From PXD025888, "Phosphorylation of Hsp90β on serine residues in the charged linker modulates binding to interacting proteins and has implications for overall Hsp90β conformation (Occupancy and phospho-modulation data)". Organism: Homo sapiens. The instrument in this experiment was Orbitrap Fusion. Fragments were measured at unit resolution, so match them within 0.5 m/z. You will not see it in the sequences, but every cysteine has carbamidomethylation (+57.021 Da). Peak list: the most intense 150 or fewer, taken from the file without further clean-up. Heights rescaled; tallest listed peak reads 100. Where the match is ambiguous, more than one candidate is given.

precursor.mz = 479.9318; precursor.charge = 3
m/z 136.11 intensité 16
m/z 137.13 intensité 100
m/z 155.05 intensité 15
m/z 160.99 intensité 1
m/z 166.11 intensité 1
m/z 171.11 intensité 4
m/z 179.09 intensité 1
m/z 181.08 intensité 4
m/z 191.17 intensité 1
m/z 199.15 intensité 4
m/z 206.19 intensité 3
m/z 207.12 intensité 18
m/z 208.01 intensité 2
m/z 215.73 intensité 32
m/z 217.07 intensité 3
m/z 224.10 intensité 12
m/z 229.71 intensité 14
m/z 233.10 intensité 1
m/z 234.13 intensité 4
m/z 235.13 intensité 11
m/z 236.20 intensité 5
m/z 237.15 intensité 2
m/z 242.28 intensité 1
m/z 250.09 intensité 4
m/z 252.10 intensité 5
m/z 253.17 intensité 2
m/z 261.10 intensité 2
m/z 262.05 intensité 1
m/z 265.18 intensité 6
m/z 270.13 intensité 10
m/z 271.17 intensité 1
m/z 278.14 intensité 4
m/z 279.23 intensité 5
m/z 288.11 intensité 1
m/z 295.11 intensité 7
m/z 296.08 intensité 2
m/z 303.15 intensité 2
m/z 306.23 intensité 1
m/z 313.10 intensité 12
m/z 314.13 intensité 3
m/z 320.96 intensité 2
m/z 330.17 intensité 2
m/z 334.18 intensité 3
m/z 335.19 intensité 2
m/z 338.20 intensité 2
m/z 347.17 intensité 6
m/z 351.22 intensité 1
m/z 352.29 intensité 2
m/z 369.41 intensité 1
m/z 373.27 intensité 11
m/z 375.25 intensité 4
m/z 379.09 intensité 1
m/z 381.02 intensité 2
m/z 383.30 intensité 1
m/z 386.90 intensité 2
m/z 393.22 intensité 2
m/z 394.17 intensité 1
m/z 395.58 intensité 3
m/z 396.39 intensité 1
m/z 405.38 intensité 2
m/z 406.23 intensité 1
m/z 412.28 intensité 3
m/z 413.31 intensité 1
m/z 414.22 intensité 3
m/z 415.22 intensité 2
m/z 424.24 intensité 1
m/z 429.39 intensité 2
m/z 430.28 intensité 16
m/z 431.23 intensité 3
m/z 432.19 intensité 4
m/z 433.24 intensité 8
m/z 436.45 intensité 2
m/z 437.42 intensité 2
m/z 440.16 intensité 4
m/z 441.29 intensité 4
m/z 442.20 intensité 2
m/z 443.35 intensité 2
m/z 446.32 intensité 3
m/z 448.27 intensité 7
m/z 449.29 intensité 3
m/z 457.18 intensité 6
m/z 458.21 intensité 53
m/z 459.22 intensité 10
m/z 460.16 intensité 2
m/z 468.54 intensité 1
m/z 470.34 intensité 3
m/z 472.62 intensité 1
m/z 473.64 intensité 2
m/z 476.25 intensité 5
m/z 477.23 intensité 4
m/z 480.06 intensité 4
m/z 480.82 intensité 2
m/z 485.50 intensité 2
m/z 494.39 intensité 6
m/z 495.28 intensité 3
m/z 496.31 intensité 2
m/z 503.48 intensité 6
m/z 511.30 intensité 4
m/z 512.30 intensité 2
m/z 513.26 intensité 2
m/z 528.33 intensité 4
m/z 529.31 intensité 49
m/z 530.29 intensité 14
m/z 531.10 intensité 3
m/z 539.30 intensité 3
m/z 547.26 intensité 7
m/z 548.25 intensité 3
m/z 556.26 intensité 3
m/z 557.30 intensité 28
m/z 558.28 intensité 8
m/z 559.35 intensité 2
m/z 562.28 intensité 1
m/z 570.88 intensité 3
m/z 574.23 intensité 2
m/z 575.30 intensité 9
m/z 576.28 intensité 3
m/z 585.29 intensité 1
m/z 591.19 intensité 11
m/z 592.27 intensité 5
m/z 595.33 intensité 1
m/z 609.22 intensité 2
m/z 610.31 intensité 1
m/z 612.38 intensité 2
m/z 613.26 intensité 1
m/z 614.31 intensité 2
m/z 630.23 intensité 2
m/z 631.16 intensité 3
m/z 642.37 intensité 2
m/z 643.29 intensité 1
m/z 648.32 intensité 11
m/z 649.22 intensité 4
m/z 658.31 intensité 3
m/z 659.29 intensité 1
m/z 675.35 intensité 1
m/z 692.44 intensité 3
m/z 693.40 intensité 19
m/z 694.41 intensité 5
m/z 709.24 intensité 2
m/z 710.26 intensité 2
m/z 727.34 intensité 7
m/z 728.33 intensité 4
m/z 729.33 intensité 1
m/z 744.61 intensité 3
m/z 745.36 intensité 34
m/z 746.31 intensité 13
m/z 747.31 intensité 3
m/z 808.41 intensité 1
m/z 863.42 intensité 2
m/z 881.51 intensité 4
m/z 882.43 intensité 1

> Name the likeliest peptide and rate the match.
1. GR[Label:13C(6)15N(4)]PHVK[Label:13C(6)15N(2)]PTNYDK[Label:13C(6)15N(2)] 99%

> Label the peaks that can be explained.
* 137.13 = y1-H2O
* 458.21 = b4
* 529.31 = a5 or y4-H2O
* 745.36 = y6
* 557.30 = b5
* 693.40 = b6
* 207.12 = b2-NH3
* 430.28 = a4
* 136.11 = imm. Y
* 155.05 = y1
* 229.71 = b4++
* 746.31 = y6 isotope
* 224.10 = b2
* 373.27 = y6++
* 648.32 = y5
* 459.22 = b4 isotope
* 270.13 = y2
* 433.24 = y3
* 558.28 = b5 isotope
* 547.26 = y4
* 252.10 = y2-H2O
* 694.41 = b6 isotope
* 881.51 = y7
* 649.22 = y5 isotope
* 548.25 = y4 isotope
* 539.30 = b5-H2O
* 303.15 = b3-H2O
* 630.23 = y5-H2O
* 882.43 = y7 isotope